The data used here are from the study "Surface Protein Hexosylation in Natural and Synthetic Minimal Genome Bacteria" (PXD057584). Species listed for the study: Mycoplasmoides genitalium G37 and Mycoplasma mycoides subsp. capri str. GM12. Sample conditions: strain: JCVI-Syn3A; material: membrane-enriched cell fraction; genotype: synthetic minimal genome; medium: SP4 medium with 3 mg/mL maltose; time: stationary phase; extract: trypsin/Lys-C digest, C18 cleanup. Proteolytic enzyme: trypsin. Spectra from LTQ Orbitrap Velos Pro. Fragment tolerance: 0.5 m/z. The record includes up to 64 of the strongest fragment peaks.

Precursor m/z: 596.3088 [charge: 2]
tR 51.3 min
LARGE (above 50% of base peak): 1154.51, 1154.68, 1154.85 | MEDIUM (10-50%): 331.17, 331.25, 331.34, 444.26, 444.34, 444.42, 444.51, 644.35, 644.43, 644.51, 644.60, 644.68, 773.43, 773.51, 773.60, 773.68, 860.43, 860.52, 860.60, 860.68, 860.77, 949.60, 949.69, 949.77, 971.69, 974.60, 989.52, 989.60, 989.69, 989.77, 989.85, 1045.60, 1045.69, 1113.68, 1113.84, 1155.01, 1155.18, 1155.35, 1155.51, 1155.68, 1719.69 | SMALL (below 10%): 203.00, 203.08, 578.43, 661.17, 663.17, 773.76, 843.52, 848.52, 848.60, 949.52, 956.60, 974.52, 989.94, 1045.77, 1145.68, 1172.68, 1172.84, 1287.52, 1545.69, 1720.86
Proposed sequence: SDESESIILAK (90%)
Chemical formula: C50H86N12O21 | Theoretical neutral mass: 1190.6030 Da | Backbone bonds with an ion: 8 of 10 | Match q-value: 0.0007 | Protein match: Chromosome partition protein Smc (smc, A0AAE2EHZ2)
Annotation: 203.00 [b2], 331.25 [y3], 444.34 [y4], 644.51 [y6], 773.60 [y7], 860.60 [y8], 956.60 [b9-H2O], 971.69 [y9-H2O], 974.60 [b9], 989.69 [y9], 1045.60 [b10]